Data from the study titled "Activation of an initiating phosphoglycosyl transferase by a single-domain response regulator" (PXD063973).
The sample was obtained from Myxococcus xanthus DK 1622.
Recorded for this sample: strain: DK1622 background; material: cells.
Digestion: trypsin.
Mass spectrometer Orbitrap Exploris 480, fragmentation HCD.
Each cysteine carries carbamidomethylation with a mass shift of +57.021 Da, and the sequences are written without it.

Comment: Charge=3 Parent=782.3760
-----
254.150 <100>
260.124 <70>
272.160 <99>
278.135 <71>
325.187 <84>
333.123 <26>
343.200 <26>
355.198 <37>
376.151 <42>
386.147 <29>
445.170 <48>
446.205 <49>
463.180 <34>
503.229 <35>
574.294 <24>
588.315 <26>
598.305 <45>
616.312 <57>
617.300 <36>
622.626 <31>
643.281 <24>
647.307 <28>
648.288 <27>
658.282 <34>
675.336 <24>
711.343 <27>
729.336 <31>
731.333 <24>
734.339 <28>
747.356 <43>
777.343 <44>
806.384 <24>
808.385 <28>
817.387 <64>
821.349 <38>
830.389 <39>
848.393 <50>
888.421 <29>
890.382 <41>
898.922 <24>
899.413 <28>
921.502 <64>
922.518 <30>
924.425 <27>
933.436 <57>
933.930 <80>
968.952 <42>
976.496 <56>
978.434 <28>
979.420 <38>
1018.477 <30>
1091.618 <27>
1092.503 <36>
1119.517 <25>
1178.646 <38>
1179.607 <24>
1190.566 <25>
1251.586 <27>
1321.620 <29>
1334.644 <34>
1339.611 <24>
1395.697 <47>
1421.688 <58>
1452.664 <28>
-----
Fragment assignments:
278.14  y(3) +STA
924.43  y(9)
272.16  b(3) +VAT
343.20  b(4) +A
503.23  b(5) +C
616.31  b(6) +L
747.36  b(7) +M
848.39  b(8) +T
976.50  b(9) +K
1334.64  b(13)
1421.69  b(14) +S
711.34  b(14)^2
817.39  b(16)^2 +PD
898.92  b(17)^2 +Y
260.12  y(3)-H2O
254.15  b(3)-H2O
325.19  b(4)-H2O
598.31  b(6)-H2O
729.34  b(7)-H2O
830.39  b(8)-H2O
808.39  b(16)-H2O^2
933.44  b(18)-H2O^2
933.93  b(18)-NH3^2
968.95  b(19)-H2O^2
1119.52  b(22)-H2O^2
588.32  a(6)
333.12  TAC internal
376.15  PDY internal
446.21  TACL internal
463.18  SPDY internal
647.31  PDYSAL internal
Sequences that fit:
1. VATACLMTKPGGFSPDYSALSTA, probability 99%
Error: -0.7 ppm | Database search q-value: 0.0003 | Source protein: Phosphoribosyl transferase domain protein (MXAN_1075, Q1DDD8) | Organism: Myxococcus xanthus | Neutral mass: 2344.106 Da | Order not shown by the fragments: V1-T3, P10-F13, P15-D16, S18-L20, S21-A23